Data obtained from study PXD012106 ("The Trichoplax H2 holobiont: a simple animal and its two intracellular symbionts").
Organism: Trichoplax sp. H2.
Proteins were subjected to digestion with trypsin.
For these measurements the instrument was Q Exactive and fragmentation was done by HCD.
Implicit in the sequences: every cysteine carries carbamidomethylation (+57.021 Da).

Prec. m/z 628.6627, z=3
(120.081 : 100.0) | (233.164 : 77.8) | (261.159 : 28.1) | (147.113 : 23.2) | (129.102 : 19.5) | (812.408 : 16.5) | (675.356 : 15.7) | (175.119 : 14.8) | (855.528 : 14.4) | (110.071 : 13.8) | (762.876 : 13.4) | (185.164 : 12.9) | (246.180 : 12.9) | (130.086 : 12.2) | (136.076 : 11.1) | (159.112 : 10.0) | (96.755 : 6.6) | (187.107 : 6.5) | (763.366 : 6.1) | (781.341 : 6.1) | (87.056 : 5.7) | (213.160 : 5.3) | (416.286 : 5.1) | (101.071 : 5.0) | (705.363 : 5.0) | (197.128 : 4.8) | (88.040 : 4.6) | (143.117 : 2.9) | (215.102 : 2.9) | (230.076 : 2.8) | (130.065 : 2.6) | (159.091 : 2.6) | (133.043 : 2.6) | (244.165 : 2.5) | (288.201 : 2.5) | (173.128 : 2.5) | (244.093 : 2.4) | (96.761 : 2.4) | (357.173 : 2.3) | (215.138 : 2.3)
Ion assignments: 88.040 immonium D, 101.071 immonium Q, 110.071 immonium H, 120.081 immonium F, 129.102 y1-H2O, 130.086 y1-NH3, 133.043 immonium C(cam), 147.113 y1, 173.128 y3^2, 185.164 internal-LV-CO, 187.107 internal-VD-CO, 197.128 internal-TI-H2O, 213.160 internal-LV, 215.102 internal-VD, 215.138 internal-TI, 233.164 a2, 246.180 y2, 261.159 b2, 416.286 y4, 705.363 y12^2, 762.876 y13^2, 812.408 y14^2, 855.528 y8
Match: FLVDEQCHPQTIAVVK (confident)
Modifications: only the fixed ones; Mass error: +2.7 ppm; Intensity explained: 80%; Neutral mass: 1882.966 Da